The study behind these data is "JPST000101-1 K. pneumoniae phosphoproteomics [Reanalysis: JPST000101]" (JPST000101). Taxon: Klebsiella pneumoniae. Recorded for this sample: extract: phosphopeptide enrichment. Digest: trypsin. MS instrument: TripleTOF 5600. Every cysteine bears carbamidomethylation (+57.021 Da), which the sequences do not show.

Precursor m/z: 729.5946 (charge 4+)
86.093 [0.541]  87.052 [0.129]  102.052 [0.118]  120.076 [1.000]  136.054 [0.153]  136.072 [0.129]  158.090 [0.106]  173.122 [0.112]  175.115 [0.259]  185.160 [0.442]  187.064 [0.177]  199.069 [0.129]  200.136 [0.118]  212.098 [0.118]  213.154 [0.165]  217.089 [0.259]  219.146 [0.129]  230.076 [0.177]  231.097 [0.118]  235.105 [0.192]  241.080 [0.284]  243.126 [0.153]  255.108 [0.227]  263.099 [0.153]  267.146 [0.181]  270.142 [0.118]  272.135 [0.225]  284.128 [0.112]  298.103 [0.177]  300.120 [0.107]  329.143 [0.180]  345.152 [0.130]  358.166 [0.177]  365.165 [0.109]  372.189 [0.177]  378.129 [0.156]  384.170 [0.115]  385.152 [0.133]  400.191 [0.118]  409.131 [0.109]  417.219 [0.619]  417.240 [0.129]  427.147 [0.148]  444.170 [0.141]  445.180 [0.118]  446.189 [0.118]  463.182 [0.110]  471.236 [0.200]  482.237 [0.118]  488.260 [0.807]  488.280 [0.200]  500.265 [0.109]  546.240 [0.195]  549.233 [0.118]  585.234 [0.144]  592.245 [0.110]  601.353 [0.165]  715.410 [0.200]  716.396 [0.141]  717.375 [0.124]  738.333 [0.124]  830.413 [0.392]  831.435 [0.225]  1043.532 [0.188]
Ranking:
1) VLEEEGFSAADTVFFDDNVDNIAGANR - 60%
Ion assignments:
y1-NH3	158.090
y2-NH3	272.135
internal-FDD	378.129
y4-NH3	400.191
y4	417.219
internal-DDNV	444.170
internal-EEGF	463.182
b4	471.236
y5	488.260
y6	601.353
y8	830.413
y10	1043.532